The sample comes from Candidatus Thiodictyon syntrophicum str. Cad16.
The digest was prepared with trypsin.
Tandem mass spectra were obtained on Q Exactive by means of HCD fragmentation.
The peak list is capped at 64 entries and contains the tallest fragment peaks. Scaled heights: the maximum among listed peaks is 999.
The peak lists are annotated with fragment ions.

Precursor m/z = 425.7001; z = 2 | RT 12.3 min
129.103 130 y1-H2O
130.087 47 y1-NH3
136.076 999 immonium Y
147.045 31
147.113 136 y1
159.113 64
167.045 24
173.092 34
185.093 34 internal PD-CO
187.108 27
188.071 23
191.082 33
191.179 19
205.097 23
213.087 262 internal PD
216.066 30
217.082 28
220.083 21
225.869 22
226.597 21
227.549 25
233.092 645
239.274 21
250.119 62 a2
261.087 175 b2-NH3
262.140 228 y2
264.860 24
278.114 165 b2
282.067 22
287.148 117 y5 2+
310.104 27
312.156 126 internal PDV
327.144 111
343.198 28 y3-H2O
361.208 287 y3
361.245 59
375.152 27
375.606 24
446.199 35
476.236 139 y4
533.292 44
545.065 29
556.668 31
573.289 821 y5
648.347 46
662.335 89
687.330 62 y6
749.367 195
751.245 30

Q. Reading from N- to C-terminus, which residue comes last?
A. It is lysine (K).

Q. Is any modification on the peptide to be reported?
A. None to report.

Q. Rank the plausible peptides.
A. {"YNPDVDK": "almost certain"}

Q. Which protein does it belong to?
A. Succinate dehydrogenase iron-sulfur subunit (sdhB, A0A2K8U5J3), residues 8 to 14.

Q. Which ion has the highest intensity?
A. m/z 136.076 represents immonium Y, namely the immonium ion of tyrosine.